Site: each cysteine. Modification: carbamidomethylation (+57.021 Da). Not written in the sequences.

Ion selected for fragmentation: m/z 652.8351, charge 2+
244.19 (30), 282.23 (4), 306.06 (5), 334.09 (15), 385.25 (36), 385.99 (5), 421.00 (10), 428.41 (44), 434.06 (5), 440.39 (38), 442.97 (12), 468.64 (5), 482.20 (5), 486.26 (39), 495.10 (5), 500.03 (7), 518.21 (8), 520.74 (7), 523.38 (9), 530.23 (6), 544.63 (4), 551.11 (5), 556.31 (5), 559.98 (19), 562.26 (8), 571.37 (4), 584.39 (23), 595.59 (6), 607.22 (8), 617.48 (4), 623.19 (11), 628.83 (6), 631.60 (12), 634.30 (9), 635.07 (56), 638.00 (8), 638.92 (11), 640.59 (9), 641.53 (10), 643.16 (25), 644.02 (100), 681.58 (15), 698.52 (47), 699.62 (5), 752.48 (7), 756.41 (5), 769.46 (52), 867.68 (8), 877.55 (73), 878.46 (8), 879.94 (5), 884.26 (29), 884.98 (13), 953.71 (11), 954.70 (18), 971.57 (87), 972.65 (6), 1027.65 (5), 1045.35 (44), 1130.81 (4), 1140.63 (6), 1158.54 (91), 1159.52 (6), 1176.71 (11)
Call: (fo)-SAFSDANRPALK
Certainty: high
Mods: formylation on the N-terminus | Chemical formula: C56H89N17O19 | Calculated mass: 1303.6521 Da | Error: +2.7 ppm | Share of listed intensity explained: 67% | Order not fixed by the main ion series: P9-A10
Fragment assignments:
428.41	y4
584.39	y5 +R
698.52	y6 +N
769.46	y7 +A
385.25	y7^2
884.26	y8 +D
442.97	y8^2
971.57	y9 +S
486.26	y9^2
559.98	y10^2 +F
595.59	y11^2 +A
334.09	b3 +(fo)-SAF
421.00	b4 +S
607.22	b6 +DA
877.55	b8 +NR
1045.35	b10 +PA
523.38	b10^2
1158.54	b11 +L
752.48	y7-NH3
518.21	b5-H2O
1027.65	b10-H2O
1140.63	b11-H2O
306.06	a3
644.02	precursor-H2O^2
699.62	y6 13C
878.46	b8 13C
972.65	y9 13C
1159.52	b11 13C

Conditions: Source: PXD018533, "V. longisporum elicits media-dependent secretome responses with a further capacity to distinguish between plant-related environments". Species of origin: Verticillium longisporum. The study compares the secreted proteins (exoproteome) of the vascular plant pathogen Verticillium longisporum grown in different media, including non-plant media, pectin-rich simulated xylem medium and xylem sap extracted from Brassica napus. Pre-grown mycelium was shifted into each medium for four days, and supernatant proteins were analysed by gel-based label-free LC-MS/MS. Sample details: strain: Vl43; material: culture supernatant (exoproteome); medium: simulated xylem medium; time: 4 days in test medium after 4 days pre-culture. For digestion, trypsin was used. Spectra from LTQ Orbitrap Velos, fragmentation method CID. The fragment scans are low resolution (about ±0.5 m/z).